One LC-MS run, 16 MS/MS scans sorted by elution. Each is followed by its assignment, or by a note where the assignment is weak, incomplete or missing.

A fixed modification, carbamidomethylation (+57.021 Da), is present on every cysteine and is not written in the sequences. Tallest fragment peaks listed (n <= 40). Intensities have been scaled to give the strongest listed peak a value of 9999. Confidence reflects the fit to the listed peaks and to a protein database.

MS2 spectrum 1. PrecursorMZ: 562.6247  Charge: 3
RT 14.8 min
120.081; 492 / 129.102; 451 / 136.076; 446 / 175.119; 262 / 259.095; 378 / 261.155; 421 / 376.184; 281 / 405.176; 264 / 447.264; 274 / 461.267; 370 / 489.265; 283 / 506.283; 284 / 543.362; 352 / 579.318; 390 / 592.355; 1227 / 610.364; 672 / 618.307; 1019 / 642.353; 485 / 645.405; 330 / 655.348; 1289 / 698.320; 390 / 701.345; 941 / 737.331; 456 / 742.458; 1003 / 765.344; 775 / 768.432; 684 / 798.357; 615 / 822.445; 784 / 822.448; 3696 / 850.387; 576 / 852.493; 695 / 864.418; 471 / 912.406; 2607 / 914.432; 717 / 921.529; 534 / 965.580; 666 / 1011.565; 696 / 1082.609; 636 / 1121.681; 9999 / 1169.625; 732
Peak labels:
* 261.155 = y2 +NK
* 376.184 = y3 +D
* 489.265 = y4 +I
* 618.307 = y5 +E
* 765.344 = y6 +M(+15.99)
* 864.418 = y7 +V
* 610.364 = b5
* 822.448 = b7 +PD
* 921.529 = b8 +V
* 461.267 = b8^2
* 701.345 = y6-64
* 592.355 = b5-18
* 129.102 = a1
Best match: (+27.99)-KRPLSPDVM(+15.99)EIDNK
Match confidence: 60%
Alternatives: K(+27.99)RPLSPDVM(+15.99)EIDNK (20%); KRPLS(+27.99)PDVM(+15.99)EIDNK (10%)
The peaks do not settle the modification site.
Taxon: Chlamydomonas reinhardtii

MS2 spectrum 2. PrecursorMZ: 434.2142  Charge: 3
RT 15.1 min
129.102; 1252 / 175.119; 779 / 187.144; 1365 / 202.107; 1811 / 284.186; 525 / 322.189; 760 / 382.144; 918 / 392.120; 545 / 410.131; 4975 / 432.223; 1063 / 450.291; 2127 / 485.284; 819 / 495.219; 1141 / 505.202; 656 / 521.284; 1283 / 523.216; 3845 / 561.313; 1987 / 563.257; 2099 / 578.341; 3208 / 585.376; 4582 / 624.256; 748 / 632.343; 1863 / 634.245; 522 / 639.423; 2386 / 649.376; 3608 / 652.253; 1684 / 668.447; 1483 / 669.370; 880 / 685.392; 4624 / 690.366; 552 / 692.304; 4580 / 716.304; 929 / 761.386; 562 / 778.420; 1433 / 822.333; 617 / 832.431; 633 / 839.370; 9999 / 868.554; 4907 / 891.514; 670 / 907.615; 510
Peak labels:
* 450.291 = y3 +FRK
* 578.341 = y4 +Q
* 649.376 = y5 +A
* 778.420 = y6 +E
* 891.514 = y7 +L
* 410.131 = b3 +(+27.99)-HDE
* 523.216 = b4 +L
* 652.253 = b5 +E
* 129.102 = y1-18
* 561.313 = y4-17
* 632.343 = y5-17
* 761.386 = y6-17
* 392.120 = b3-18
* 505.202 = b4-18
* 634.245 = b5-18
* 495.219 = a4
Best match: (+27.99)-HDELEAQFRK
Match confidence: 85%
Share of listed intensity explained: 38%; Taxon: Chlamydomonas reinhardtii

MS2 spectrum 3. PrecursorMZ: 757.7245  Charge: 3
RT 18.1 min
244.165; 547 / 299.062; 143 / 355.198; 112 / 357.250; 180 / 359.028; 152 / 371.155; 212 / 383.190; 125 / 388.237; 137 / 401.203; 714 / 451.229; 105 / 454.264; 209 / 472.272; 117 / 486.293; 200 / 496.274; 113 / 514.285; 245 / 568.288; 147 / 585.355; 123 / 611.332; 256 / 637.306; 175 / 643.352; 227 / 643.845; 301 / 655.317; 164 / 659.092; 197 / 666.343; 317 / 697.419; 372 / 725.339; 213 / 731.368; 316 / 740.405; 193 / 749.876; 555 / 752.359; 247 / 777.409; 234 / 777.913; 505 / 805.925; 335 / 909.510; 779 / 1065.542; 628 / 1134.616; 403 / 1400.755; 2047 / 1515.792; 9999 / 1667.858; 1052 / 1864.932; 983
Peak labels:
* 244.165 = y2 +PK
* 697.419 = y6
* 909.510 = y8 +PD
* 1134.616 = y10 +PQ
* 371.155 = b4
* 355.198 = b7^2 +LKP
Best match: (+27.99)-GVGELKPGENQPQPDPEKVPK
Match confidence: 35%

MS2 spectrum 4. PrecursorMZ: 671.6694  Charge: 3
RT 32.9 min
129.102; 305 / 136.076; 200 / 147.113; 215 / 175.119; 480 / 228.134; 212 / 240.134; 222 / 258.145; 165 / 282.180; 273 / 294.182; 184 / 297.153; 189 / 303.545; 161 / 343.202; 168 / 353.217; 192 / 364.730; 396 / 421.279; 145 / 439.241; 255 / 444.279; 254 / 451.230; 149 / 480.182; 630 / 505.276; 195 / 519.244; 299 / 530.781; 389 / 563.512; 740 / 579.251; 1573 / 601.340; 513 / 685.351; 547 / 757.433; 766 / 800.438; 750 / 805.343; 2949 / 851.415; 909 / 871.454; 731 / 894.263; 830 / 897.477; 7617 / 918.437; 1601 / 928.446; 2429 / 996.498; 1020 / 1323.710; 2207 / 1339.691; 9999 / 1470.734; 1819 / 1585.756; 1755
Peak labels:
* 147.113 = y1 +K
* 519.244 = y4 +NEE
* 996.498 = y8
* 480.182 = b5
* 579.251 = b6 +V
* 805.343 = b8 +PE
* 918.437 = b9 +I
* 129.102 = y1-18
* 258.145 = y2-18
* 136.076 = imm Y
Best match: (+27.99)-AGAHDVPEIVVSYKNEEK
Match confidence: 30%

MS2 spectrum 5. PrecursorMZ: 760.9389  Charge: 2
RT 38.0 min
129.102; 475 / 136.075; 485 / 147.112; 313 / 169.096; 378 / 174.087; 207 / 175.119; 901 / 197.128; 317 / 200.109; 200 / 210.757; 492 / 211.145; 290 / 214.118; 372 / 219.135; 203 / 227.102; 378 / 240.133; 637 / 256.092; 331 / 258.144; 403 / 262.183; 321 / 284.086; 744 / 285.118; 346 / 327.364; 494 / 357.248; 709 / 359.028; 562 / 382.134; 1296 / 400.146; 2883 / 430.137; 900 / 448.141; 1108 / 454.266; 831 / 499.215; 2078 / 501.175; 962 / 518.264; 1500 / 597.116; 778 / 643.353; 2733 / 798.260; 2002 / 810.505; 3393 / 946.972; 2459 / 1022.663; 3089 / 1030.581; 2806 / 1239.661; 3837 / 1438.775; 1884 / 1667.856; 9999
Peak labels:
* 147.112 = y1 +K
* 357.248 = y3 +PI
* 810.505 = y7
* 1022.663 = y9 +VL
* 285.118 = b3 +(+27.99)-AGQ
* 400.146 = b4 +D
* 499.215 = b5 +V
* 129.102 = y1-18
* 382.134 = b4-18
* 454.266 = int PVEK
Best match: (+27.99)-AGQDVVLPVEKPIK
Match confidence: 35%

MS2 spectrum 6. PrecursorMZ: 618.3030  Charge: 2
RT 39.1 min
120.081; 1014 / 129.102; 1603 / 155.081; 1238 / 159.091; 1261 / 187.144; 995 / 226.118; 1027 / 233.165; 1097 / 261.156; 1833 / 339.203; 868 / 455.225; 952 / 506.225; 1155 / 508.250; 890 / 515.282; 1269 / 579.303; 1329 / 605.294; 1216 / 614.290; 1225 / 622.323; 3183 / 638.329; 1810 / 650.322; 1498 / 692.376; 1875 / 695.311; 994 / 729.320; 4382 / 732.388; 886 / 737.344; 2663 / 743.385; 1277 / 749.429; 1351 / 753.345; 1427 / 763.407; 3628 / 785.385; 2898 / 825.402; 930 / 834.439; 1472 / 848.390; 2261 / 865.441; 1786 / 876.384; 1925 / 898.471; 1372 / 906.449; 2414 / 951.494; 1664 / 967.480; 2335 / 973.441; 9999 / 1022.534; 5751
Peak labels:
* 261.156 = y2 +NK
* 622.323 = y5 +DFV
* 737.344 = y6 +D
* 865.441 = y7 +K
* 614.290 = b5
* 729.320 = b6 +D
* 876.384 = b7 +F
* 129.102 = y1-18
* 605.294 = y5-17
* 848.390 = a7
* 506.225 = int KDDF
* 120.081 = imm F
* 159.091 = imm W
Best match: (+27.99)-VGWKDDFVNK
Match confidence: 85%
Share of listed intensity explained: 32%

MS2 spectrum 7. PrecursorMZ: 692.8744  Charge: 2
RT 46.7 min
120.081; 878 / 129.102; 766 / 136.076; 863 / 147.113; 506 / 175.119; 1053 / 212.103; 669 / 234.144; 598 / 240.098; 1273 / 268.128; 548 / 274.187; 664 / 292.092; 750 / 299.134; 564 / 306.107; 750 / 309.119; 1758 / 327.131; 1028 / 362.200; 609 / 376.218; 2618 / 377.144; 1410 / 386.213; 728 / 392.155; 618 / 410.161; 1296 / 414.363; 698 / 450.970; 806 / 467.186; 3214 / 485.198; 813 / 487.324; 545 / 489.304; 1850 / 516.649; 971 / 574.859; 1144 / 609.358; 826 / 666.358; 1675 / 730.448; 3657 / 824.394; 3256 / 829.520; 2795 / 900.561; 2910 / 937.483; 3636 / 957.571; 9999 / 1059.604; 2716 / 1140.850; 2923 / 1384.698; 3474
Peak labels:
* 147.113 = y1 +K
* 234.144 = y2 +S
* 376.218 = y4 +AA
* 489.304 = y5 +I
* 730.448 = y7 +LQ
* 829.520 = y8 +V
* 900.561 = y9 +A
* 957.571 = y10 +G
* 240.098 = b2 +(+27.99)-NP
* 327.131 = b3 +S
* 485.198 = b5 +TG
* 129.102 = y1-18
* 309.119 = b3-18
* 410.161 = b4-18
* 467.186 = b5-18
* 212.103 = a2
* 299.134 = a3
Best match: (+27.99)-NPSTGAVLQIAASK
Match confidence: 90%
Share of listed intensity explained: 54%; Taxon: Chlamydomonas reinhardtii

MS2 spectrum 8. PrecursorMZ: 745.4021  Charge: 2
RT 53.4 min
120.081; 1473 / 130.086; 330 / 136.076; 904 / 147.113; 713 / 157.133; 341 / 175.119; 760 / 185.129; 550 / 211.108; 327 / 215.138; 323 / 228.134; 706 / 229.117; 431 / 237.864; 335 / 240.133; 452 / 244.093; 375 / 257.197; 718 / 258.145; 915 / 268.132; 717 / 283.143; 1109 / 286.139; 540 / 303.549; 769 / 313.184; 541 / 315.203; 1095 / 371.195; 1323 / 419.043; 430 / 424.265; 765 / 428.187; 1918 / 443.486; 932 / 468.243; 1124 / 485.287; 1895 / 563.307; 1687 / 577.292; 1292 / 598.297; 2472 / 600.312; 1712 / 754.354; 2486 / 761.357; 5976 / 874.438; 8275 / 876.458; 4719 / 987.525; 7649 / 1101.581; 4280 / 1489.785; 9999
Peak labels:
* 147.113 = y1 +K
* 428.187 = b3 +(+27.99)-RQD
* 598.297 = b5 +GI
* 761.357 = b6 +Y
* 874.438 = b7 +I
* 987.525 = b8 +I
* 1101.581 = b9 +N
* 130.086 = y1-17
* 258.145 = y2-18
* 228.134 = int IN
* 244.093 = int QD
* 286.139 = int DGI
* 136.076 = imm Y
Best match: (+27.99)-RQDGIYIINLEK
Match confidence: 85%
Share of listed intensity explained: 48%; Taxon: Chlamydomonas reinhardtii

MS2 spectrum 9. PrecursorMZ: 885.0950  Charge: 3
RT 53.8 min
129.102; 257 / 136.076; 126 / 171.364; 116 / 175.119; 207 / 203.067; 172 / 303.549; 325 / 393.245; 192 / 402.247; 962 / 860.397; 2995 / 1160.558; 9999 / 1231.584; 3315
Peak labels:
* 175.119 = y1 +R
* 402.247 = y4 +LGG
* 1160.558 = y11
* 1231.584 = y12 +A
* 203.067 = b2 +DS
* 136.076 = imm Y
Best match: DSLAGDKTVYEEIADGKDEVDLGGR isolated at M+1
Match confidence: 90%
Share of listed intensity explained: 79%; Taxon: Chlamydomonas reinhardtii

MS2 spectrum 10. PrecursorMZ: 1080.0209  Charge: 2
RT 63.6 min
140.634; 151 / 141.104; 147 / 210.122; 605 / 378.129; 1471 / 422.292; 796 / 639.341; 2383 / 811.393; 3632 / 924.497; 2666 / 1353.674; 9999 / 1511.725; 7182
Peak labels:
* 639.341 = y5
* 811.393 = y7 +GD
* 924.497 = y8 +L
* 1353.674 = y12
* 1511.725 = y14 +SA
* 378.129 = b3 +FDD
Best match: FDDVGLSATAEQLGDTYTVR isolated at M+1
Match confidence: 90%
Share of listed intensity explained: 94%; Taxon: Chlamydomonas reinhardtii

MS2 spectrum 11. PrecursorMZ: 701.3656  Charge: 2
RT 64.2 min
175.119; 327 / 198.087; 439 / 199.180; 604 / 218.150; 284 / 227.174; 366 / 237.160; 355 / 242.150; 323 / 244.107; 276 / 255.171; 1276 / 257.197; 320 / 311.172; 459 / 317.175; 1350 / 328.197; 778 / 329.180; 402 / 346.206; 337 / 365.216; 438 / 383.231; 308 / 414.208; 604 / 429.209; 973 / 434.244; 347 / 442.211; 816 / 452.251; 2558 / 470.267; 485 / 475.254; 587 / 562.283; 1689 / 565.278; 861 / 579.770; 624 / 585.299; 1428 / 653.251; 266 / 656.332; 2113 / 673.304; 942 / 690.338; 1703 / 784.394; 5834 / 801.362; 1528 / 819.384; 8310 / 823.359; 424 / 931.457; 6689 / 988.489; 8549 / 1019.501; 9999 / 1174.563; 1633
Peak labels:
* 218.150 = y2 +AK
* 346.206 = y3 +Q
* 475.254 = y4 +E
* 562.283 = y5 +S
* 690.338 = y6 +Q
* 819.384 = y7 +E
* 1019.501 = y9 +SI
* 255.171 = b2 +(+27.99)-IL
* 383.231 = b3 +Q
* 470.267 = b4 +S
* 328.197 = y3-18
* 329.180 = y3-17
* 673.304 = y6-17
* 801.362 = y7-18
* 565.278 = y10-18^2
* 237.160 = b2-18
* 365.216 = b3-18
* 452.251 = b4-18
* 227.174 = a2
* 242.150 = int LQ
Best match: (+27.99)-ILQSIEQSEQAK
Match confidence: 90%
Share of listed intensity explained: 50%; Taxon: Chlamydomonas reinhardtii

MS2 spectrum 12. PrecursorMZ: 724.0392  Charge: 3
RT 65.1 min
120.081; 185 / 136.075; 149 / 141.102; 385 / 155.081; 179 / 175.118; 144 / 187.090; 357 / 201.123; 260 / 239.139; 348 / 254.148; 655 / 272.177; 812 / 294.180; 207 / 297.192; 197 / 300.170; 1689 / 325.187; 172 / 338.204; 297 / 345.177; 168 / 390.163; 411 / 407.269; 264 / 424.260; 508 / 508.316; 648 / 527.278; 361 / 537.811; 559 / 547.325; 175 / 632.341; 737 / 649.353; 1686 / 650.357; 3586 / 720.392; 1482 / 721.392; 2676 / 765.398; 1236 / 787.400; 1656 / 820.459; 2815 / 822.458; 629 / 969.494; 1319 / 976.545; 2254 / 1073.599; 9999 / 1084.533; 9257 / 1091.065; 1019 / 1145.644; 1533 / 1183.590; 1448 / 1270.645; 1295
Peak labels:
* 294.180 = y2 +FK
* 407.269 = y3 +L
* 508.316 = y4 +T
* 969.494 = y8
* 1084.533 = y9 +N(+0.98)
* 1183.590 = y10 +V
* 1270.645 = y11 +S
* 201.123 = b2 +VT
* 787.400 = b8
* 527.278 = b6-18
* 345.177 = int TATA
* 120.081 = imm F
Best match: VTTATAQNLSVN(+0.98)GFEQTLFK
Match confidence: 90%
Share of listed intensity explained: 32%

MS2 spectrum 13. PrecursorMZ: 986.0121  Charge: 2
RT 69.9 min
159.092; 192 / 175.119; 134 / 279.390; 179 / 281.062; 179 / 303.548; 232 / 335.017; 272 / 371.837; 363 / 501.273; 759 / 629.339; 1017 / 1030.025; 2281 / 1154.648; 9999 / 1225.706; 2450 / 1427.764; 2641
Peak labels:
* 175.119 = y1 +R
* 501.273 = y5
* 629.339 = y7 +GA
* 1154.648 = y12
* 1225.706 = y13 +A
* 159.092 = imm W
Best match: GADWLNSAPLTLTGAPASAR isolated at M+2
Match confidence: 85%
Alternatives: GADWLN(+0.98)SAPLTLTGAPASAR isolated at M+1 (5%)
Either deamidation, or the instrument picked a heavier isotope.
Share of listed intensity explained: 70%; Taxon: Chlamydomonas reinhardtii

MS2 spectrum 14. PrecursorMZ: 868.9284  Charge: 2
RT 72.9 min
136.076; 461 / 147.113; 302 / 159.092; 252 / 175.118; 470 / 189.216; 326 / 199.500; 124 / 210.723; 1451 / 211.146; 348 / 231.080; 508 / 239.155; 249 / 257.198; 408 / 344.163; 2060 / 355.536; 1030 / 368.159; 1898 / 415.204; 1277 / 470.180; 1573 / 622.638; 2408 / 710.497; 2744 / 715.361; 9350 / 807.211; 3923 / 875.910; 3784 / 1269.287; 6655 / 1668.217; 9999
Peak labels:
* 147.113 = y1 +K
* 715.361 = y6
* 231.080 = b2 +(+27.99)-AM
* 344.163 = b3 +L
* 415.204 = b4 +A
* 136.076 = imm Y
Best match: (+27.99)-AMLAEYTTIPEENVK
Match confidence: 40%

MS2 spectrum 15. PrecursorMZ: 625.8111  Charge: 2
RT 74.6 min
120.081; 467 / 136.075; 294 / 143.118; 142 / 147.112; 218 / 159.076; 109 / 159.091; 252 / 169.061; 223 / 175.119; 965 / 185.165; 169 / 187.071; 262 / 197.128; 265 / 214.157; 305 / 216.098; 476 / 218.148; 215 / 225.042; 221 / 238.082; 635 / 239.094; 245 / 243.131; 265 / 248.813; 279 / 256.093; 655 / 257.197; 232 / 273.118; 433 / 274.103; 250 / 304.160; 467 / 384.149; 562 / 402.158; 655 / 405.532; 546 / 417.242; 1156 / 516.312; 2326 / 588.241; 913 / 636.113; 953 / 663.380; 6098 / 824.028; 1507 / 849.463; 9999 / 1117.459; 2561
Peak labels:
* 175.119 = y1 +R
* 304.160 = y2 +E
* 417.242 = y3 +L
* 516.312 = y4 +V
* 663.380 = y5 +F
* 849.463 = y6 +W
* 187.071 = b2 +(+27.99)-GT
* 274.103 = b3 +S
* 402.158 = b4 +Q
* 588.241 = b5 +W
* 169.061 = b2-18
* 256.093 = b3-18
* 384.149 = b4-18
* 159.076 = a2
* 216.098 = int SQ
* 120.081 = imm F
* 159.091 = imm W
Best match: (+27.99)-GTSQWFVLER
Match confidence: 90%
Share of listed intensity explained: 73%; Taxon: Chlamydomonas reinhardtii

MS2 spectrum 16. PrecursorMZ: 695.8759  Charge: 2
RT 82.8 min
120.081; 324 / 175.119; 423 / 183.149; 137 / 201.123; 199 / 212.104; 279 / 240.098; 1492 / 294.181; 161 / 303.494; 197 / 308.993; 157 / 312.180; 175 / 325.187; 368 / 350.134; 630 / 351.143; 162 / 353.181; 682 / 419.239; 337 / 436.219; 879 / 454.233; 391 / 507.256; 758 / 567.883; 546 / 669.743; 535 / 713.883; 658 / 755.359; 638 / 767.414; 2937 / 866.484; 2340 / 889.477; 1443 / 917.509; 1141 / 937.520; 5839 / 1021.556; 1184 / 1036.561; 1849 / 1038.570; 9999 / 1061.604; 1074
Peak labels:
* 175.119 = y1 +R
* 312.180 = y2 +H
* 767.414 = y6
* 866.484 = y7 +V
* 937.520 = y8 +A
* 1038.570 = y9 +T
* 240.098 = b2 +(+27.99)-NP
* 353.181 = b3 +L
* 454.233 = b4 +T
* 436.219 = b4-18
* 507.256 = b5-18
* 212.104 = a2
* 325.187 = a3
Best match: (+27.99)-NPLTAVNEVLHR
Match confidence: 85%
Share of listed intensity explained: 70%; Taxon: Chlamydomonas reinhardtii

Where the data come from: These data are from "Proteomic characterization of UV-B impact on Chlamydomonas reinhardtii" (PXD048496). Sample organism: Chlamydomonas reinhardtii. Sample details: material: cells, membrane-enriched pellet; treatment: UV-B; time: 16 h; medium: High Salt Medium. The digestion used trypsin. Run on Q Exactive HF.